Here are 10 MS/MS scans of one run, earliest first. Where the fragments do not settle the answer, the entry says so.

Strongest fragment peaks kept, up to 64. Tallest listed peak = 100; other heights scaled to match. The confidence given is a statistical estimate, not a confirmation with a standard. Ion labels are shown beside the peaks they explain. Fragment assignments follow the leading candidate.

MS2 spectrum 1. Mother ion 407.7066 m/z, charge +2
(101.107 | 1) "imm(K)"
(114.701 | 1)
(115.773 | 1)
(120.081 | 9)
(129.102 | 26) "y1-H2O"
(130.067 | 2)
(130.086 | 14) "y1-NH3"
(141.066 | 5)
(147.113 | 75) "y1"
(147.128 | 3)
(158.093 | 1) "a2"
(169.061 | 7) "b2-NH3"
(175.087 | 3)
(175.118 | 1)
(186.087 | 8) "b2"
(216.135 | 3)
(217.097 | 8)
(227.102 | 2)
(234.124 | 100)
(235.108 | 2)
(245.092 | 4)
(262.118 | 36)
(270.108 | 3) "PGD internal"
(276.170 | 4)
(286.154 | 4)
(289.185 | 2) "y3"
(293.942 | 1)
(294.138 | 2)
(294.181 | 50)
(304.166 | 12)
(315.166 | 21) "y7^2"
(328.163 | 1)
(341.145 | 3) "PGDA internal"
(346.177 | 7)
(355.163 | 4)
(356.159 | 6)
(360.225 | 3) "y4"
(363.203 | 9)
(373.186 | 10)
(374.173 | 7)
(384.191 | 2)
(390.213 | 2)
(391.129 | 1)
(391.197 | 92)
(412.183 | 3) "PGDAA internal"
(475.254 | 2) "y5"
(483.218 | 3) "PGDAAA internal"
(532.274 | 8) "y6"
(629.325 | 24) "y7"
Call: ANPGDAAAK (prob. 99%)
Modifications: none
Chemical formula: C33H55N11O13
Bonds covered: 6 of 8
From protein: Uncharacterized protein (Amuc_0126, B2ULS6)
Order taken from the database: A1-N2

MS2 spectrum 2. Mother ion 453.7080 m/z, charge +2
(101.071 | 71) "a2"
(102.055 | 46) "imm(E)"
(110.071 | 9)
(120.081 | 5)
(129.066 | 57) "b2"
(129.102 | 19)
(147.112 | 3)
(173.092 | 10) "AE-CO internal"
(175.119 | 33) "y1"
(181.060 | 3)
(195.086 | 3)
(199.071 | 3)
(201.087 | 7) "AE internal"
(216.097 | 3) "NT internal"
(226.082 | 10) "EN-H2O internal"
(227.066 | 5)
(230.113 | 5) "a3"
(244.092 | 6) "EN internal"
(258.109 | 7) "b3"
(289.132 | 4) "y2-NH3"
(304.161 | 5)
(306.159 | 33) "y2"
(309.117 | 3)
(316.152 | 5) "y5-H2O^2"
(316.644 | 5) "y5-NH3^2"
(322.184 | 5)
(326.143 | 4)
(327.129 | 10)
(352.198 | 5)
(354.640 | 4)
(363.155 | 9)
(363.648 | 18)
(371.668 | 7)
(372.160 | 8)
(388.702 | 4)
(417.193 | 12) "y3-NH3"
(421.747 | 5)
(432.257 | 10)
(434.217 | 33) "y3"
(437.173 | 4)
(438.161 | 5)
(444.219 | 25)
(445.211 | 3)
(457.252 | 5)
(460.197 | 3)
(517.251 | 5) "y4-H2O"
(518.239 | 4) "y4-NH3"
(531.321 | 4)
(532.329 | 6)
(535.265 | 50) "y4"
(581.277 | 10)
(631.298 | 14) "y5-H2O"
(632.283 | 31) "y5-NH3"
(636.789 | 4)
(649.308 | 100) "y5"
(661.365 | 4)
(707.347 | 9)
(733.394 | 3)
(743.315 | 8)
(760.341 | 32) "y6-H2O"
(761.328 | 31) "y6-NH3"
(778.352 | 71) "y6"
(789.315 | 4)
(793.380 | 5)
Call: GAENTQMR (prob. 99%)
Modifications: none
Chemical formula: C34H59N13O14S
Bonds covered: 6 of 7
From protein: Carboxyl-terminal protease (Amuc_1631, B2UM07)
Order taken from the database: G1-A2

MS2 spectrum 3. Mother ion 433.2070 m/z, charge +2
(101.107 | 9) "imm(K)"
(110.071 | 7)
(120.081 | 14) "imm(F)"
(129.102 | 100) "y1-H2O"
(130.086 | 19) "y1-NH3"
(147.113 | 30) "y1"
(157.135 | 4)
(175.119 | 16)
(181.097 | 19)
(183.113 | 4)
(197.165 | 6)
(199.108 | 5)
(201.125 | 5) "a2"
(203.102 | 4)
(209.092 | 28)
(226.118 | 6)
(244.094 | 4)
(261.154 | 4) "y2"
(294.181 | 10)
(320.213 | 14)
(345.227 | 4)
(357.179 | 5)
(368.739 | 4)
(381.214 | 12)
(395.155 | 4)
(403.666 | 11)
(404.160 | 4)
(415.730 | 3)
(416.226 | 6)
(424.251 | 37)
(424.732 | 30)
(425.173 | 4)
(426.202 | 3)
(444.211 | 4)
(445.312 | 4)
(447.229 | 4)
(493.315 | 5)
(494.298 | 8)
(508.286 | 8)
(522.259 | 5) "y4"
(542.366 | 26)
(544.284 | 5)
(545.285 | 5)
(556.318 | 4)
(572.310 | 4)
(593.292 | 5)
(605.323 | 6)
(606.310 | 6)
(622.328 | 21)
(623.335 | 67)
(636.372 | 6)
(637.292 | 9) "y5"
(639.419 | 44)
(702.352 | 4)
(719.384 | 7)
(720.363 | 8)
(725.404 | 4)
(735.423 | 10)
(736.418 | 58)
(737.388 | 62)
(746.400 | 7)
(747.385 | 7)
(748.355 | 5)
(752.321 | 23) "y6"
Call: LDDNFNK (prob. 90%)
Modifications: none
Chemical formula: C37H56N10O14
Bonds covered: 5 of 6
From protein: KpsF/GutQ family protein (Amuc_0523, B2UNZ1)
Order taken from the database: N4-F5

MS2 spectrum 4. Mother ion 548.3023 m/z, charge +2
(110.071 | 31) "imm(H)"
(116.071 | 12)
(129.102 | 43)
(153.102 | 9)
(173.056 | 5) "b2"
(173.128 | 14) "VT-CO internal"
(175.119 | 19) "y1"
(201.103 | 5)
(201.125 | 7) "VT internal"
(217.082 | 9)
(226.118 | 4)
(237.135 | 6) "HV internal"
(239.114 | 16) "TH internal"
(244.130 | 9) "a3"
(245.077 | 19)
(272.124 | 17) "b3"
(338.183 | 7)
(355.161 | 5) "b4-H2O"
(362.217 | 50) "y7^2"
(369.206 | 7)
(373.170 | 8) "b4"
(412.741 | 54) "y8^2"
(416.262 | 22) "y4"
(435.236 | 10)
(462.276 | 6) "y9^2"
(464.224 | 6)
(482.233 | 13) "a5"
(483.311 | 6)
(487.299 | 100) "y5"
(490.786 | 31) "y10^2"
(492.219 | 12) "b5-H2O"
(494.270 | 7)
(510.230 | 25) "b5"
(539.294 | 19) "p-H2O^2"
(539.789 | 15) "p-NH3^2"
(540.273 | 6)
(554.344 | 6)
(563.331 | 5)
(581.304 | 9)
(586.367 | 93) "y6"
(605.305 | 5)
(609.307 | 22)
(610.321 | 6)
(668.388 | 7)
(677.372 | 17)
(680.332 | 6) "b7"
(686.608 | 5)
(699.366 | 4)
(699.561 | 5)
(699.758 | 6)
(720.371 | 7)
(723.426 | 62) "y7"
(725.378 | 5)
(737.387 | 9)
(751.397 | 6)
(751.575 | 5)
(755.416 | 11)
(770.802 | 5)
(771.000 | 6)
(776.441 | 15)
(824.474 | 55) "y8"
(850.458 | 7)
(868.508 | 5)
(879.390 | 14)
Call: DGVTHVAGLAR (prob. 99%)
Modifications: none
Chemical formula: C46H78N16O15
Bonds covered: 8 of 10
From protein: AsmA-like C-terminal domain-containing protein (Amuc_1323, B2UKM4)
Order taken from the database: G8-A10
Probably mixed in: RAIAAANSLVNKPYR (3+, m/z 548.65): y2 338.183, y3 435.236, b6 554.344, y4 563.331, b7 668.388, y5 677.372, b8 755.416, y6 776.441

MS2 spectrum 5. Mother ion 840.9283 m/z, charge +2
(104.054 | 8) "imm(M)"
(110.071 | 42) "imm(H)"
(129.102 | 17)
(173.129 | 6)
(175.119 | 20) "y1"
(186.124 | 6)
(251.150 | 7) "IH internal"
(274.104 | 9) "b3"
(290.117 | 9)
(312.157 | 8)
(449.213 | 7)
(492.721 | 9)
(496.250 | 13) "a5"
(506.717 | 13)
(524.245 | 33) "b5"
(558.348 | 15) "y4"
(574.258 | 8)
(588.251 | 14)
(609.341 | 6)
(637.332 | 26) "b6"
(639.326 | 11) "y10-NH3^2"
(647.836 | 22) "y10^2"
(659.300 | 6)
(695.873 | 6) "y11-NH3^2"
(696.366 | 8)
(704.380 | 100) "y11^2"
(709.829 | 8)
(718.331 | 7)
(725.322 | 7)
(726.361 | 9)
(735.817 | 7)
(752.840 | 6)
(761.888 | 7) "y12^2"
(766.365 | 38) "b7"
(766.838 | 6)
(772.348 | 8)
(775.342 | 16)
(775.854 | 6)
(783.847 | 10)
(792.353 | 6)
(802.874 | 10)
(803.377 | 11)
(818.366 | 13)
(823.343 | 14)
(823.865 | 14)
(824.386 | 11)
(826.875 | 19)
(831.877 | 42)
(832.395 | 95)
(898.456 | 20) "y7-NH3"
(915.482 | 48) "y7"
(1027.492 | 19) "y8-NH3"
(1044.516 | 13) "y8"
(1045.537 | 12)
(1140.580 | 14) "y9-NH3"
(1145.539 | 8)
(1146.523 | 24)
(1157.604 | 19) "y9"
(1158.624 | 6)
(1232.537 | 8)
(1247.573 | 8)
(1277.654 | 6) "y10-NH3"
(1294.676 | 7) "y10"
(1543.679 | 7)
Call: ASDIHIEPMENRLR (prob. 99%)
Modifications: none
Chemical formula: C70H117N23O23S
Bonds covered: 8 of 13
From protein: Type II secretion system protein E (Amuc_1586, B2ULL9)
Order taken from the database: A1-S2, P8-E10, N11-L13

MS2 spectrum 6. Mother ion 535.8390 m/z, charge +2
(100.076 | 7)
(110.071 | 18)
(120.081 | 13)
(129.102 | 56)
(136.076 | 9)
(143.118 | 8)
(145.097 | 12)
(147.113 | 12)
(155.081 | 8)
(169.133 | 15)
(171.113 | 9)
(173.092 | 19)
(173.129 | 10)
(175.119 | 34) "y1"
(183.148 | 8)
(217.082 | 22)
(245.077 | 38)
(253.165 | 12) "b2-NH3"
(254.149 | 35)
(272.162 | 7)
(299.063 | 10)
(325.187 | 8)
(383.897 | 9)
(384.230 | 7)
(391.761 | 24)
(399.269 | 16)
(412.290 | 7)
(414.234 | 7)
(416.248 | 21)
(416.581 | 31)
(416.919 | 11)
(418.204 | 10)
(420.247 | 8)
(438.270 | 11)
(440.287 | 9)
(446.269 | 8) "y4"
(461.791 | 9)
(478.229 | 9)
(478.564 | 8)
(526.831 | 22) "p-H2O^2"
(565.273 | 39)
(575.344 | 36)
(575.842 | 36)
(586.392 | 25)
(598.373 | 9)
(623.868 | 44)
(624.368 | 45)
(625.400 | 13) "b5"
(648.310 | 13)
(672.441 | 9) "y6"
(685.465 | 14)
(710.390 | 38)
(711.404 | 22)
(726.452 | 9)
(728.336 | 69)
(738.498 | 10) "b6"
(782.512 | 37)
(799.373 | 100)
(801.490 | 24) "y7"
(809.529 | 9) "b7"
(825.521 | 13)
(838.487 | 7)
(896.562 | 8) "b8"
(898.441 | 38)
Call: LRELLIASR (prob. 90%)
Modifications: none
Chemical formula: C47H87N15O13
Bonds covered: 6 of 8
From protein: non-specific serine/threonine protein kinase (Amuc_1421, B2UKX1)
Order taken from the database: L1-R2
Probably mixed in: ATVAYFQDR (2+, m/z 535.77): b2 173.092, b3 272.162, y3 418.204, y4 565.273, y5 728.336, y6 799.373, y7 898.441

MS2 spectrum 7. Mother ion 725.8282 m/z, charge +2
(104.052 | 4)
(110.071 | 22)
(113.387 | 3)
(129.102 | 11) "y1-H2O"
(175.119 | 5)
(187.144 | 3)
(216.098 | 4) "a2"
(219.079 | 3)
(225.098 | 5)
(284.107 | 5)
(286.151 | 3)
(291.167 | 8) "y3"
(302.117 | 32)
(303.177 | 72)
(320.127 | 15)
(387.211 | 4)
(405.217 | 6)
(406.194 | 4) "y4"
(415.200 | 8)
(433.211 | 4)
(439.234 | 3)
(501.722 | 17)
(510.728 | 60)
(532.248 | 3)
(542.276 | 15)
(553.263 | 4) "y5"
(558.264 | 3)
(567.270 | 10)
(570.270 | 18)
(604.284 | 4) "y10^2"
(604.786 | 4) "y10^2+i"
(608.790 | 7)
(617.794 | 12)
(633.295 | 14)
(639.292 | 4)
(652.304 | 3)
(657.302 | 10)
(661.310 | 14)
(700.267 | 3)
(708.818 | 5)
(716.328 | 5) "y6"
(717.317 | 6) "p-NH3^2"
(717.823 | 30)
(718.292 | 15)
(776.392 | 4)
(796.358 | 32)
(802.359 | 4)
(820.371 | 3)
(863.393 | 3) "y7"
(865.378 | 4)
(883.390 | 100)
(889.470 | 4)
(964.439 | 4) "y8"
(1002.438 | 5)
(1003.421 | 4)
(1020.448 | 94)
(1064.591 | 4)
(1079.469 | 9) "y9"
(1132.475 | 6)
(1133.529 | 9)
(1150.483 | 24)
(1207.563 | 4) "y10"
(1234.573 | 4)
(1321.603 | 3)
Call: NEKDTFYFDSGK (prob. 90%)
Modifications: none
Chemical formula: C65H91N15O23
Bonds covered: 8 of 11
From protein: Phenylalanine--tRNA ligase alpha subunit (pheS, B2UP39)
Order taken from the database: N1-E2, S10-K12

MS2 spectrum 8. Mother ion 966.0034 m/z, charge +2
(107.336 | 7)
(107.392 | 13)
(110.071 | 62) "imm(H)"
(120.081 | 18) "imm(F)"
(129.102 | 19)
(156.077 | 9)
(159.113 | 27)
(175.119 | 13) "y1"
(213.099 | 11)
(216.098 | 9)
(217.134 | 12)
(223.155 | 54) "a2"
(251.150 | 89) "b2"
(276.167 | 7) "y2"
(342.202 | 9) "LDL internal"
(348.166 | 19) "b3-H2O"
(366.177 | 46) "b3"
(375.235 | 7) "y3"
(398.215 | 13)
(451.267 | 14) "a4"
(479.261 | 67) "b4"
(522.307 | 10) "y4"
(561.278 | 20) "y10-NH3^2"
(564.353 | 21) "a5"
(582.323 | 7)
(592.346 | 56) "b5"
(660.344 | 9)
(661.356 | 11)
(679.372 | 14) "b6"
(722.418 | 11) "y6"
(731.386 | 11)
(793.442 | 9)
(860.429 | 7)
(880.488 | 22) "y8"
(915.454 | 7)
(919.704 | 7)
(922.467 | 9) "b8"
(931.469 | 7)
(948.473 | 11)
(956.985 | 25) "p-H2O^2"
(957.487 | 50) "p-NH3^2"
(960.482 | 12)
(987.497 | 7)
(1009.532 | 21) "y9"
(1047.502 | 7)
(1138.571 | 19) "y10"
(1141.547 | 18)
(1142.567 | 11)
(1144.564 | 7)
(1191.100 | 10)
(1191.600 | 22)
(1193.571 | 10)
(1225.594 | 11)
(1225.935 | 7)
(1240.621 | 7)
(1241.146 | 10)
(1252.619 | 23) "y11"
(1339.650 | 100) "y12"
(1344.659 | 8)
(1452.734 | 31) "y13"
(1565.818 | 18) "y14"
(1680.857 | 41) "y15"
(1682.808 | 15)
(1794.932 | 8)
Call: HLDLISNEESASLFVTR (prob. 90%)
Modifications: none
Chemical formula: C84H135N23O29
Bonds covered: 13 of 16
From protein: Lysine--tRNA ligase (lysS, B2UQ97)
Order taken from the database: H1-L2, S10-A11, S12-L13
Probably mixed in: SVPFGDELKAQPQGGGVTLREADGGVVFDAEAVYGKGH (4+, m/z 965.23): y1 156.077, y2 213.099, y4 398.215, y6 660.344, y7 731.386, y8 860.429, y9 931.469

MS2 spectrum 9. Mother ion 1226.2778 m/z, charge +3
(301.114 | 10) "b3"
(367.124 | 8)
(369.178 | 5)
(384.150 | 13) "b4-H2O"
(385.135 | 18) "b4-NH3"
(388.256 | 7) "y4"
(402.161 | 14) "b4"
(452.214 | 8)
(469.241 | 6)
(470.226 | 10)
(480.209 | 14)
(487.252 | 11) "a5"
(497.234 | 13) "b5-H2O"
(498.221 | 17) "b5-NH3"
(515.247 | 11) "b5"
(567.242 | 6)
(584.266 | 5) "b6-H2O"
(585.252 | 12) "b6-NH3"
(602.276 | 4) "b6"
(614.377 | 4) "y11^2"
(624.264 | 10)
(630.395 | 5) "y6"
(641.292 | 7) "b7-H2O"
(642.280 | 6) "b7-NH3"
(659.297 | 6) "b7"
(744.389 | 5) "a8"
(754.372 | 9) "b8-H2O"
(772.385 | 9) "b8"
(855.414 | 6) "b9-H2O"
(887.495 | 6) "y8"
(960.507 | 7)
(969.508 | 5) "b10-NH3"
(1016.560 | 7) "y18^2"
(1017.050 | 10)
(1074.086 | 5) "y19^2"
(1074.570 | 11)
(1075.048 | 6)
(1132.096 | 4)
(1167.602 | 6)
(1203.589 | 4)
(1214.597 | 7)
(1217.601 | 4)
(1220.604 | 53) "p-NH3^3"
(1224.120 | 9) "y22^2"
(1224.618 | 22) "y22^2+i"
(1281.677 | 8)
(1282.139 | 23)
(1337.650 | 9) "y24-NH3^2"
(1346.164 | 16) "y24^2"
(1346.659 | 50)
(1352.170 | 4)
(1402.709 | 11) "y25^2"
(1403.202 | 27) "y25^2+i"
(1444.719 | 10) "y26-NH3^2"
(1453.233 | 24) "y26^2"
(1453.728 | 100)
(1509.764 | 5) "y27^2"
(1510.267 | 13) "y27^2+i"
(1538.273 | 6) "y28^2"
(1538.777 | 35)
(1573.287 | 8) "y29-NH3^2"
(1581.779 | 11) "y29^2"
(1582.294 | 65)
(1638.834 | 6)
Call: QGDTISGITIEDNADDLFTEQADRIAAWNKALGK (prob. 90%)
Modifications: none
Chemical formula: C158H250N44O57
Bonds covered: 15 of 33
From protein: Peptidyl-prolyl cis-trans isomerase (Amuc_1026, B2UQW7)
Order taken from the database: Q1-D3, E11-D12, N13-D15, L17-D23, R24-A26, A27-W28, N29-K30, A31-K34

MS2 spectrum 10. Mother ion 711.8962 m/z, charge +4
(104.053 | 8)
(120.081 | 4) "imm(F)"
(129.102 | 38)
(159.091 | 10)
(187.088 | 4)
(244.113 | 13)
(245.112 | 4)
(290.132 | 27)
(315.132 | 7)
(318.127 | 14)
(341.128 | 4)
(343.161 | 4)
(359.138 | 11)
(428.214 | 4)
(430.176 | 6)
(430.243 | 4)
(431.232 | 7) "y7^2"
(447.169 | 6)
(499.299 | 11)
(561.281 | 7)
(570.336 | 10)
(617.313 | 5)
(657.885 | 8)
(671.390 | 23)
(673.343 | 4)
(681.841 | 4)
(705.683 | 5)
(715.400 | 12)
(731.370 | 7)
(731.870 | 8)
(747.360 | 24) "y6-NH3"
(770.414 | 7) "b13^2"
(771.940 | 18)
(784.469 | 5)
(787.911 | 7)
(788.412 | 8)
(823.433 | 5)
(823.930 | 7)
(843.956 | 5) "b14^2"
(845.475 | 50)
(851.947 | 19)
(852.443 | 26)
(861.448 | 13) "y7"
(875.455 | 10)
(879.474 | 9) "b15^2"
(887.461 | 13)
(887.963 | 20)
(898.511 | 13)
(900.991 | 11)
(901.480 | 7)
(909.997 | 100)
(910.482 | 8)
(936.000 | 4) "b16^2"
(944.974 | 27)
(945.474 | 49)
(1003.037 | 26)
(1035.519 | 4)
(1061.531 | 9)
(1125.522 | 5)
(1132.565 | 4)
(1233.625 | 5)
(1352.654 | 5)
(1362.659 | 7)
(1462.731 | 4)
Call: TLEKEIDLAREIQFALLPYEIPSR (prob. 60%)
Probably mixed in: MWEFLDRFINITAPNIR (3+, m/z 712.71): b2 318.127, b3 447.169, y4 499.299, y5 570.336, y7 784.469, y8 898.511, b8 1125.522

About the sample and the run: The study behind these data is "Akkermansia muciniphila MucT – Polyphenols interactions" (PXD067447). Taxonomy: Akkermansia muciniphila ATCC BAA-835. Conditions of this sample: strain: MucT (ATCC BAA-835); material: cells; medium: basal medium; treatment: vehicle control; time: 12 h. Protein digestion was performed with trypsin. Mass spectrometer: Orbitrap Exploris 480. Fragmentation method: HCD.